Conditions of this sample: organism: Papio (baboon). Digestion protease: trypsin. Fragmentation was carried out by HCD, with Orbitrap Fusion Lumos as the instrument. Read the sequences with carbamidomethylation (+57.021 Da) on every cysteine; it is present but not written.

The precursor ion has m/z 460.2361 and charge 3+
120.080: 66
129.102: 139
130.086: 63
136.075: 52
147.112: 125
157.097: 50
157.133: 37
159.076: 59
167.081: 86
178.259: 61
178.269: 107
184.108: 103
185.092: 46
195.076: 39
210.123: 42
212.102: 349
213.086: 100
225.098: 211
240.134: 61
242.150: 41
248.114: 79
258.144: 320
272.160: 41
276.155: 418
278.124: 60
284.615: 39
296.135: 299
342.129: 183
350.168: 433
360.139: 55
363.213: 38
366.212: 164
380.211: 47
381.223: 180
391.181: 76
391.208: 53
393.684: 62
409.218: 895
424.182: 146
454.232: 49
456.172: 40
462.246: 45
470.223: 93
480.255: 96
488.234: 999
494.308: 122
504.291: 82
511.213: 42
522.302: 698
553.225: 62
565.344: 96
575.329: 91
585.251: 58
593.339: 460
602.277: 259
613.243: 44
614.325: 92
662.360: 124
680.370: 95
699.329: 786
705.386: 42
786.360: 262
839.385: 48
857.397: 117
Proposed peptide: HSAILASPNPDEK - firm
PTMs: none
Calculated mass: 1377.6888 Da
Precursor mass error: -1.7 ppm
Intensity explained: 88%
Bonds covered: 11 of 12
Observed mass: 1377.686 Da
Residues whose order the peaks leave open: H1-S2
Peak identities:
ion	m/z
y1-H2O	129.102
y1-NH3	130.086
y1	147.112
int(SP-CO)	157.097
int(SA)	159.076
int(SP-H2O)	167.081
int(PN-CO)	184.108
int(SP)	185.092
int(PN)	212.102
int(PD)	213.086
b2	225.098
y2-H2O	258.144
int(SAI)	272.160
y2	276.155
b3-H2O	278.124
b3	296.135
int(PDE)	342.129
y6++	350.168
b8-H2O++	380.211
a4	381.223
y3	391.181
b4-H2O	391.208
y7++	393.684
b4	409.218
int(PNPD)	424.182
p-H2O+++	454.232
int(NPDE)	456.172
y4-H2O	470.223
y4	488.234
a5	494.308
b5-H2O	504.291
b5	522.302
int(PNPDE)	553.225
a6	565.344
b6-H2O	575.329
y5-NH3	585.251
b6	593.339
y5	602.277
b7-H2O	662.360
b7	680.370
y6	699.329
y7	786.360
y8-H2O	839.385
y8	857.397